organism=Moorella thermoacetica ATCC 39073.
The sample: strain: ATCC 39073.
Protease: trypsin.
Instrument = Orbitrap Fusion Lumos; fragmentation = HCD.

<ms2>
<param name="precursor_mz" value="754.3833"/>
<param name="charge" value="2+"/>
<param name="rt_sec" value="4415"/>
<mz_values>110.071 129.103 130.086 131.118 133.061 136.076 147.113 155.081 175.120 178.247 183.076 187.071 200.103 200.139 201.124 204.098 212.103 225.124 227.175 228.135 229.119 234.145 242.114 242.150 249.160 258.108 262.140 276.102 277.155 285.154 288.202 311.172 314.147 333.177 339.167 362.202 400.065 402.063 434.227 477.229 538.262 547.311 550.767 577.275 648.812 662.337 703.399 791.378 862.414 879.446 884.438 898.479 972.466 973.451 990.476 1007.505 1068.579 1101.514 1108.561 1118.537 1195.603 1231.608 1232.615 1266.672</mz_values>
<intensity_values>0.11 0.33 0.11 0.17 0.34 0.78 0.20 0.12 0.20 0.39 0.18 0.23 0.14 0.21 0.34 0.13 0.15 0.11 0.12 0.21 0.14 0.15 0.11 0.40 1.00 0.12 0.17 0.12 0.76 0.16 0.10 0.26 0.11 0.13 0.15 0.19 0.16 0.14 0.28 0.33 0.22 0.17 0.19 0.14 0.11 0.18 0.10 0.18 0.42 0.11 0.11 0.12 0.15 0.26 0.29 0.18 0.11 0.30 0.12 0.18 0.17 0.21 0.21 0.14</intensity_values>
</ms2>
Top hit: YLLQQAEDLTADK (0.99)
Modifications: none; Formula: C66H106N16O24; Neutral mass: 1506.752 Da; Stretches of unproven order: Y1-L2
Ions assigned: 129.10 y1-H2O | 130.09 y1-NH3 | 136.08 imm Y | 147.11 y1 | 187.07 internal AD | 200.10 internal QA | 201.12 internal DL-CO | 227.18 internal LL | 229.12 internal DL | 242.15 internal LQ | 249.16 a2 | 262.14 y2 | 277.16 b2 | 333.18 y3 | 434.23 y4 | 547.31 y5 | 550.77 y10-H2O++ | 662.34 y6 | 791.38 y7 | 862.41 y8 | 972.47 y9-H2O | 973.45 y9-NH3 | 990.48 y9 | 1101.51 y10-NH3 | 1118.54 y10 | 1231.61 y11 | 1232.62 y11 M+1